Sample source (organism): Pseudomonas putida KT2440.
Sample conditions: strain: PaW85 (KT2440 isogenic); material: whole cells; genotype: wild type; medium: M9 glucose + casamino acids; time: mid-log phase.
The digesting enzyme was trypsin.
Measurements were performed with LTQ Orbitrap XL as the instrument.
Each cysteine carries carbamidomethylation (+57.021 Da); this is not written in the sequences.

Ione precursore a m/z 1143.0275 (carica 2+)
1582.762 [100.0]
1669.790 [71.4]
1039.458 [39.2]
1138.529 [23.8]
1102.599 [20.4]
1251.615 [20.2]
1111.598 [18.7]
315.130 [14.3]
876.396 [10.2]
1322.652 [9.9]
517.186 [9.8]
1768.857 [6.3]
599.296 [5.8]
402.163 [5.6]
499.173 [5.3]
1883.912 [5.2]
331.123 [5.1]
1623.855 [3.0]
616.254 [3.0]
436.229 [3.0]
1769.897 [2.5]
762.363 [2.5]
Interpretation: DAQSDVSPYALVYNYYFNR
Estimated confidence: 0.99
Mods: none
Chemical formula: C105H145N25O33
Calculated mass: 2284.0437 Da
Backbone bonds with an ion: 13 of 18
Taxon: Pseudomonas putida
Precursor neutral mass: 2284.040 Da
Order taken from the database: D1-Q3, P8-Y9, F17-R19
Identified fragments:
1582.762 y12
1669.790 y13
1039.458 y7
1138.529 y8
1251.615 y9
315.130 b3
876.396 y6
1322.652 y10
517.186 b5
1768.857 y14
599.296 y4
402.163 b4
499.173 b5-H2O
1883.912 y15
331.123 internal QSD
616.254 b6
436.229 y3
762.363 y5